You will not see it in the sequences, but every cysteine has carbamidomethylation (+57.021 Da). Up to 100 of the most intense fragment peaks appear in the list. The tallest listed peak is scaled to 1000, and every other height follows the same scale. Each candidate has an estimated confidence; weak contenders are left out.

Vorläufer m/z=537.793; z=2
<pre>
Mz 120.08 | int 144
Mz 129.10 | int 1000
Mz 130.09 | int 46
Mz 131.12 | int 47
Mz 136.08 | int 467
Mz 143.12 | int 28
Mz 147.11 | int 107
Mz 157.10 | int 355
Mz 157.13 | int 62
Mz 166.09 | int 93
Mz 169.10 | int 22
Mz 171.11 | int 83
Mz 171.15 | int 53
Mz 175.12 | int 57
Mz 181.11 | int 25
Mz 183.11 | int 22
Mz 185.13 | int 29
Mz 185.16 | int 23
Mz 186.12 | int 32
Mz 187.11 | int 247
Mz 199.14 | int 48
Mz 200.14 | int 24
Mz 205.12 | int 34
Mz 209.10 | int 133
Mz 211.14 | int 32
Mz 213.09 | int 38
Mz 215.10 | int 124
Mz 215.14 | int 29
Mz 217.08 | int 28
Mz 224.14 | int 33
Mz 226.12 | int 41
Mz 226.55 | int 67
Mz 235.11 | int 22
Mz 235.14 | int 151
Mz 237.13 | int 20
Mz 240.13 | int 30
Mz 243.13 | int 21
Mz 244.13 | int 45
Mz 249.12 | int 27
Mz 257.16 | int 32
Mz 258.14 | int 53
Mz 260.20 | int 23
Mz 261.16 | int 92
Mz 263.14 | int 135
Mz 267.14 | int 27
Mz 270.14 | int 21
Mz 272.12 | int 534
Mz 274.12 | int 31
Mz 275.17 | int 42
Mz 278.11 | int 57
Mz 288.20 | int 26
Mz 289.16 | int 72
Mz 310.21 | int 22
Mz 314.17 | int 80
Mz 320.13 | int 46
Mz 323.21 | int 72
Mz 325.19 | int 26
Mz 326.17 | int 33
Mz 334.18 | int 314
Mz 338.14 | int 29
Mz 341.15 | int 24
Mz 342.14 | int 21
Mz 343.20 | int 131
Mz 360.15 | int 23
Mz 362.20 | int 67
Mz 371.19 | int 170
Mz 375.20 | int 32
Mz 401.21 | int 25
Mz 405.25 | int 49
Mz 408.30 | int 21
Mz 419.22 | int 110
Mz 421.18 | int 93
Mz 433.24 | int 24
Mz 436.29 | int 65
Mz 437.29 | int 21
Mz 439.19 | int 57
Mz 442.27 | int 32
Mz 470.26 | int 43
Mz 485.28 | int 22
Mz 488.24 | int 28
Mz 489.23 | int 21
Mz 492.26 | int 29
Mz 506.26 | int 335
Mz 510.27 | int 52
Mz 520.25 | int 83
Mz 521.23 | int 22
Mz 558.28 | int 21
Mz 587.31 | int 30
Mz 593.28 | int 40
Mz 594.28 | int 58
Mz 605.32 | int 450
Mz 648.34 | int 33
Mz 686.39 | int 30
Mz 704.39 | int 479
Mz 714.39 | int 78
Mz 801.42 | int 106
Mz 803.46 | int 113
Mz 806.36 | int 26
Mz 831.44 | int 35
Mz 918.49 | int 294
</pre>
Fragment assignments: a2 (129.10); y1-NH3 (130.09); y1 (147.11); b2 (157.10); int VS-H2O (169.10); int VV-CO (171.15); int VS (187.11); int VV (199.14); int VD (215.10); a3 (244.13); y2-H2O (257.16); y2-NH3 (258.14); b3 (272.12); y2 (275.17); int VDV (314.17); a4 (343.20); int SGSQ (360.15); y3 (362.20); b4 (371.19); y4-H2O (401.21); y4 (419.22); b5 (470.26); y5-H2O (488.24); y5-NH3 (489.23); y5 (506.26); y6-H2O (587.31); y6 (605.32); y7-H2O (686.39); y7 (704.39); y8 (803.46); y9 (918.49)
Assignment: GVDVVVSGSQK
Chance of being right: 99%
Modified residues: none; Formula: C45H79N13O17; Monoisotopic mass: 1073.5717 Da; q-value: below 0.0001; Protein: Serine-pyruvate aminotransferase/archaeal aspartate aminotransferase (Ferpe_0342, H9UAE0); Position in protein: 181-191; Precursor neutral mass: 1073.571 Da; Order taken from the database: G1-V2

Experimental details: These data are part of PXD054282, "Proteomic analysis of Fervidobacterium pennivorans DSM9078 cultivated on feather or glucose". Sampled organism(s): Fervidobacterium pennivorans DSM 9078. Recorded for this sample: strain: DSM 9078; genome: CP003260. Proteins were digested with trypsin. Tandem mass spectra were obtained on Orbitrap Exploris 480.